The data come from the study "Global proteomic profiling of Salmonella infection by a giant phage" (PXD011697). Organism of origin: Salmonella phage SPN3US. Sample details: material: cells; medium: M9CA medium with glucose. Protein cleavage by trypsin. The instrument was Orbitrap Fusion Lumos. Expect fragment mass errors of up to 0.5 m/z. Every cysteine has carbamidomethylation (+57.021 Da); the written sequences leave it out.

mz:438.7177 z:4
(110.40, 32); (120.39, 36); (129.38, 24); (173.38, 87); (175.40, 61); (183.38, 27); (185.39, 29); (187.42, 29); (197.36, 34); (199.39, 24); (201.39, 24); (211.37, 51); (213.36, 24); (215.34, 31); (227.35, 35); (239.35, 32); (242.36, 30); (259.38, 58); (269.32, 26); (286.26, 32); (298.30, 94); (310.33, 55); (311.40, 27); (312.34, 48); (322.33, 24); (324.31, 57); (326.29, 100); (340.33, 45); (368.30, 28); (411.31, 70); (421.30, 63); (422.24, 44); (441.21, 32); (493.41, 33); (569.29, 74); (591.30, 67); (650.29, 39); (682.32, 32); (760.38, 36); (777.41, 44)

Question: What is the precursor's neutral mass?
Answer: From (m/z − 1.00728) × 4 we get 1750.842 Da.

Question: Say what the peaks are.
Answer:
175.40 → y1 +R
312.34 → y2 +H
441.21 → y3 +E
569.29 → y4 +Q
682.32 → y5 +I
493.41 → y8(2+) +DST
324.31 → b2 +WH

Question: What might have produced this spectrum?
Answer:
* WHGSVTVDSTIQEHR - 0.99

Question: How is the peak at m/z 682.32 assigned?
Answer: m/z 682.32 = y5; the last 5 residues (IQEHR), charge 1+.

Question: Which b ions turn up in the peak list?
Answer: b2.

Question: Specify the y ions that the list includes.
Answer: y1, y2, y3, y4, y5 and y8.